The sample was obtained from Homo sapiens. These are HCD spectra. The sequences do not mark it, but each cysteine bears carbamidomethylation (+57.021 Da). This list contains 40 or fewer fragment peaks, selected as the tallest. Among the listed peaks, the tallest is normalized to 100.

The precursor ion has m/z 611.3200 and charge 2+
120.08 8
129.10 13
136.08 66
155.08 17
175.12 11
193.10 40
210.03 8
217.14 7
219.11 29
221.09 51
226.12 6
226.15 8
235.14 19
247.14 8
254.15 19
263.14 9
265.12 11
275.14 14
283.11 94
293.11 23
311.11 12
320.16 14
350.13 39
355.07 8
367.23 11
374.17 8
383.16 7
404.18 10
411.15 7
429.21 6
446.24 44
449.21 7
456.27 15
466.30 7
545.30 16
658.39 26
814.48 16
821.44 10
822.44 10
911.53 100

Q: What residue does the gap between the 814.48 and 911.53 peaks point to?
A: The difference is 97.05, which corresponds to proline (P), residue mass 97.05.

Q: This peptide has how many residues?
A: 11 amino acid residues.

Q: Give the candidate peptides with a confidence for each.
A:
* M[+15.9949]YPGVLVPSSR, probability 99%

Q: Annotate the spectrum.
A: 175.12: y1 | 446.24: y4 | 545.30: y5 | 658.39: y6 | 814.48: y8 | 911.53: y9 | 456.27: y9++ | 311.11: b2 | 429.21: y4-NH3 | 283.11: a2 | 155.08: internal-PG | 254.15: internal-PGV | 367.23: internal-PGVL | 466.30: internal-PGVLV | 136.08: Imm-Y

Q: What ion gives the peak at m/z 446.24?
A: Peak at m/z 446.24, assigned y4: the last 4 residues (PSSR), charge 1+.

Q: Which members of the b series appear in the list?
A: b2.

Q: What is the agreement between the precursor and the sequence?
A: The computed m/z is 611.3184; the error is therefore +2.5 ppm.

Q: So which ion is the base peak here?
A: That's y9 at m/z 911.53, in other words the last 9 residues (PGVLVPSSR), charge 1+.